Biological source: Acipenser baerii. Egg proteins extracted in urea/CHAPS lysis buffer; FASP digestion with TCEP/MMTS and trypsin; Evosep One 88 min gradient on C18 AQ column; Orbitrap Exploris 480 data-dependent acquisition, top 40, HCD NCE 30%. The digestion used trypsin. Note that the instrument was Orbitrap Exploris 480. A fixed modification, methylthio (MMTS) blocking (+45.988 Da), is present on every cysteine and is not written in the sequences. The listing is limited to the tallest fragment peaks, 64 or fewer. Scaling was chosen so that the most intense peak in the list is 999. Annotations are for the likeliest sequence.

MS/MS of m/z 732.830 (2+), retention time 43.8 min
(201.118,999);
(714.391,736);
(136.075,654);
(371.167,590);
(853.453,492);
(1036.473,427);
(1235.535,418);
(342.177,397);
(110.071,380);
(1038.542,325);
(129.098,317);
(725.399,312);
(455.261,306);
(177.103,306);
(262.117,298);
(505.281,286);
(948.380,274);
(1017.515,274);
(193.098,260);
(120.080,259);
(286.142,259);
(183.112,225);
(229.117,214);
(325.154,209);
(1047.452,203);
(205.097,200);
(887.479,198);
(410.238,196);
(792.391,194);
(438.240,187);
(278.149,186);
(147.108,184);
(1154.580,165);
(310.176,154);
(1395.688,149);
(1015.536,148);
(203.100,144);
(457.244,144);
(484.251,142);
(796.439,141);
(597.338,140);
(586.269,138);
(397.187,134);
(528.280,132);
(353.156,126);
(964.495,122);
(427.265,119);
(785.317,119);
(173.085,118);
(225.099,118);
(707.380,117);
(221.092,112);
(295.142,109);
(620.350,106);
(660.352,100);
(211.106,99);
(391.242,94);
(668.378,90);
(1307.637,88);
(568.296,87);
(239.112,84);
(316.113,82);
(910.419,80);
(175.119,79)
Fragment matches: 136.075 -> imm Y, 120.080 -> imm F, 229.117 -> b2, 792.391 -> y6, 310.176 -> y2, 457.244 -> y3, 528.280 -> y4, 211.106 -> b2-H2O
Sequences that fit:
1. EVAEDEYTAFYK, probability 99%
Formula: C67H93N13O24
Theoretical neutral mass: 1463.6456 Da
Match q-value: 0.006
Source protein: Endoplasmin (EOD39_2125, A0A444U453)
Location: 338-349
Neutral mass: 1463.645 Da
Likely interfering peptide: GFGYGQGAGALIHSQ (2+, m/z 731.86): 205.097 -> b2, 262.117 -> b3, 371.167 -> y3, 484.251 -> y4, 597.338 -> y5, 853.453 -> y9